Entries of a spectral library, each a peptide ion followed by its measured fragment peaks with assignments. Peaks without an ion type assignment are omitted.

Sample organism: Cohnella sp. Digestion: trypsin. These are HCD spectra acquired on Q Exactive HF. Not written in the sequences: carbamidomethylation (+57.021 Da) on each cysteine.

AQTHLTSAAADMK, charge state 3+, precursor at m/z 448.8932
110.072 612 <Imm-H>
129.103 999 <y1-H2O>
130.087 451 <y1-NH3>
147.113 774 <y1>
183.077 293 <b2-NH3>
278.154 882 <y2>
393.182 311 <y3>
464.218 284 <y4>
535.258 338 <y5>
564.278 440 <y11-H2O++>
ID confidence: 0.99

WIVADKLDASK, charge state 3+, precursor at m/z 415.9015
129.103 999 <y1-H2O>
130.087 367 <y1-NH3>
147.113 625 <y1>
159.092 768 <Imm-W>
272.176 848 <a2>
305.183 207 <y3>
410.225 262 <precursor-NH3+++>
420.212 293 <y4>
424.231 444 <y8++>
473.765 615 <y9++>
530.309 233 <y10++>
533.294 264 <y5>
776.417 231 <y7>
847.452 447 <y8>
ID confidence: 0.99

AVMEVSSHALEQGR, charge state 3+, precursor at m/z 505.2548
102.056 96 <Imm-E>
104.053 272 <Imm-M>
110.072 261 <Imm-H>
143.118 999 <a2>
171.113 451 <b2>
175.119 175 <y1>
233.096 129 <int. ME-CO>
261.091 275 <int. ME>
360.201 107 <y3>
405.714 142 <y7++>
489.242 128 <y4>
492.747 195 <y9++>
542.281 398 <y10++>
597.798 126 <y11-H2O++>
602.326 148 <y5>
606.803 280 <y11++>
672.322 560 <y12++>
673.360 267 <y6>
810.420 132 <y7>
984.491 179 <y9>
ID confidence: 0.99

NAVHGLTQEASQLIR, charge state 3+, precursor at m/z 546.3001
101.072 272 <Imm-Q>
102.056 346 <Imm-E>
110.072 330 <Imm-H>
158.093 228 <a2>
175.120 462 <y1>
186.088 178 <b2>
288.204 205 <y2>
401.287 327 <y3>
411.218 141 <b8++>
475.742 130 <b9++>
529.349 239 <y4>
592.320 263 <b6>
616.380 999 <y5>
675.358 175 <b7-H2O>
687.416 698 <y6>
693.368 184 <b7>
816.460 437 <y7>
821.428 183 <b8>
950.471 163 <b9>
ID confidence: 0.99

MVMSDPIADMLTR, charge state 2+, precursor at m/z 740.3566
104.054 308 <Imm-M>
175.120 177 <y1>
203.122 899 <a2>
231.117 865 <b2>
316.096 87 <int. MSD-H2O>
334.108 127 <int. MSD>
362.158 109 <b3>
458.752 179 <y8++>
520.292 128 <y4>
635.321 139 <y5>
706.356 170 <y6>
916.495 999 <y8>
1031.528 173 <y9>
1118.553 322 <y10>
1249.603 338 <y11>
ID confidence: 0.99